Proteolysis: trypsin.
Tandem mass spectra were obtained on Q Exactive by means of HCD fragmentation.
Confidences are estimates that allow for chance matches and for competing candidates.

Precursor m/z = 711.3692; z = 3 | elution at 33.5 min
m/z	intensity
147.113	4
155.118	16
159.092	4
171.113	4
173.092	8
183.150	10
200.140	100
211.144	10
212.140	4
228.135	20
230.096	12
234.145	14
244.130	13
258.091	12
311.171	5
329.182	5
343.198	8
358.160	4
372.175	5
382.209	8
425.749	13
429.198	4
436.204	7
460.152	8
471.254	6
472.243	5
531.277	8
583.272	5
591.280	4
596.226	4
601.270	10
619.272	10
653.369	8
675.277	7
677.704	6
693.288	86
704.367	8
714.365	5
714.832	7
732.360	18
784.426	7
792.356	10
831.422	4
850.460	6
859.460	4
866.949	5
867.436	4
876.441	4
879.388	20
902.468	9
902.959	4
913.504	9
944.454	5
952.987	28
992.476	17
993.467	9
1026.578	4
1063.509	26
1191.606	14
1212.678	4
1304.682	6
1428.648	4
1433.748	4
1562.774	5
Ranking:
1. [+57.0215]-AVTAAVEELKALSVPC[+57.0215]SDSK, medium
Measured neutral mass: 2131.086 Da
Peak identities:
200.14	a2
693.29	y6
952.99	y18²⁺
1063.51	y10
879.39	y8
228.14	b2
992.48	y9
1191.61	y11
234.15	y2
244.13	int TAA
230.10	int PC[+57.0215]-CO
258.09	int PC[+57.0215]
792.36	y7
902.47	y17²⁺
460.15	int PC[+57.0215]SD
343.20	int VTAA
382.21	b4-H2O
173.09	int TA
436.20	y4
675.28	y6-H2O
1304.68	y12
471.25	b5
866.95	y16²⁺
311.17	b3-H2O
372.18	int EEL
329.18	b3
1562.77	y14
831.42	y15²⁺
429.20	int AVEE
358.16	int VEE
147.11	y1
171.11	int AV